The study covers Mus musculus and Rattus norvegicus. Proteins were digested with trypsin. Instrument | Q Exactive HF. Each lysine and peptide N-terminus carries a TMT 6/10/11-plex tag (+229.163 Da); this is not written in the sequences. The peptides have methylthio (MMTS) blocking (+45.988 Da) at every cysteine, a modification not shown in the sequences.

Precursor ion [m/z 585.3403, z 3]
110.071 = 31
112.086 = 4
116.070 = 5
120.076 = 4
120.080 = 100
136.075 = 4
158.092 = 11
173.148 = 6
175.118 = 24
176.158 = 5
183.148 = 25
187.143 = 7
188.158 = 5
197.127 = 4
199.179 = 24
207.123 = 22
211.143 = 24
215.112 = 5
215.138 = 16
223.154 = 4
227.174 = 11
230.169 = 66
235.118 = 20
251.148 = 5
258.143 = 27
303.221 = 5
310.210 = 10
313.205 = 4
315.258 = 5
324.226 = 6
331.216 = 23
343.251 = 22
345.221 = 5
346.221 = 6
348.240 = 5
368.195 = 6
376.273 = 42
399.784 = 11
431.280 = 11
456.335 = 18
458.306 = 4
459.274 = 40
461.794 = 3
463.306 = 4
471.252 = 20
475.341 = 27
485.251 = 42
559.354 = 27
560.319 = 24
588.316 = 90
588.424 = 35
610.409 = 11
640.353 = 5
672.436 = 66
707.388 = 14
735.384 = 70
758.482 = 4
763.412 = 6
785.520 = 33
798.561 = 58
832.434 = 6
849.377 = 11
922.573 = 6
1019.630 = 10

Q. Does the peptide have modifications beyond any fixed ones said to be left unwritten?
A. No modifications to list.

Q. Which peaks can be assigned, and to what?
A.
175.118: y1
345.221: y3
458.306: y4
559.354: y5
672.436: y6
785.520: y7
922.573: y8
461.794: y8++
1019.630: y9
331.216: b1
459.274: b2
588.316: b3
735.384: b4
832.434: b5
485.251: b6++
158.092: y1-NH3
215.112: y2-NH3
303.221: a1
431.280: a2
560.319: a3
707.388: a4
187.143: internal LT-CO
197.127: internal LT-H2O
199.179: internal IL-CO
207.123: internal PH-CO
215.138: internal LT
223.154: internal HI-CO
227.174: internal IL
235.118: internal PH
251.148: internal HI
110.071: imm. H
112.086: imm. R-NH3
120.080: imm. F
230.169: cleaved tag

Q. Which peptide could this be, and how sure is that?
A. TQEFPHILTLIGR, probability 0.99